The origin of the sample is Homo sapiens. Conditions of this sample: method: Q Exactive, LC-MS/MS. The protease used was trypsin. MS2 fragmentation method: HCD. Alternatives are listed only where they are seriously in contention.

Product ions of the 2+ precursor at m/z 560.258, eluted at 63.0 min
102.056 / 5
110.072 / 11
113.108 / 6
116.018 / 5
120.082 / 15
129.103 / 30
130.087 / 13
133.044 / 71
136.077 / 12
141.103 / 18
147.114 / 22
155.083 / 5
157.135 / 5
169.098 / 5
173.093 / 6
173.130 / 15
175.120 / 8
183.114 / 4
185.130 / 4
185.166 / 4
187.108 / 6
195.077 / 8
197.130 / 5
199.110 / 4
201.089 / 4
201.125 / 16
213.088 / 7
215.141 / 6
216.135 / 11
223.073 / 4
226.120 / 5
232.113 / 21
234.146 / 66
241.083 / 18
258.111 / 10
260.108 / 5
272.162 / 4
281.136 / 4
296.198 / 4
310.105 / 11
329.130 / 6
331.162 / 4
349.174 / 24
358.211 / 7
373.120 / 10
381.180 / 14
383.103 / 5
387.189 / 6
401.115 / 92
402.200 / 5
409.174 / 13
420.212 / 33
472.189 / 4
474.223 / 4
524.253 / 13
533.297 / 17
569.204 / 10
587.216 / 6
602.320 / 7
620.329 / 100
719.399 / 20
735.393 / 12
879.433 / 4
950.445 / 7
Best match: (pyro)-QEC(cam)VSLADSK
Estimated probability: 99%
Explained intensity: 75% | Cleavages seen: 8 of 9 | From protein: E3 ubiquitin-protein ligase DTX3L (DTX3L, Q8TDB6) | Protein's organism: Homo sapiens | Neutral mass: 1118.501 Da | Order not fixed by the main ion series: Q1-E2
What each peak is: 102.06 (imm. E), 129.10 (y1-H2O), 130.09 (y1-NH3), 133.04 (imm. C(cam)), 147.11 (y1), 157.14 (internal-LA-CO), 169.10 (internal-VS-H2O), 173.13 (internal-SL-CO), 183.11 (internal-SL-H2O), 185.13 (internal-LA), 187.11 (internal-VS), 201.13 (internal-SL), 213.09 (a2), 216.14 (y2-H2O), 223.07 (b2-H2O), 232.11 (internal-C(cam)V-CO), 234.15 (y2), 241.08 (b2), 260.11 (internal-C(cam)V), 272.16 (internal-SLA), 331.16 (y3-H2O), 349.17 (y3), 373.12 (a3), 383.10 (b3-H2O), 387.19 (internal-SLAD), 401.12 (b3), 402.20 (y4-H2O), 420.21 (y4), 533.30 (y5), 569.20 (b5-H2O), 587.22 (b5), 602.32 (y6-H2O), 620.33 (y6), 719.40 (y7), 879.43 (y8)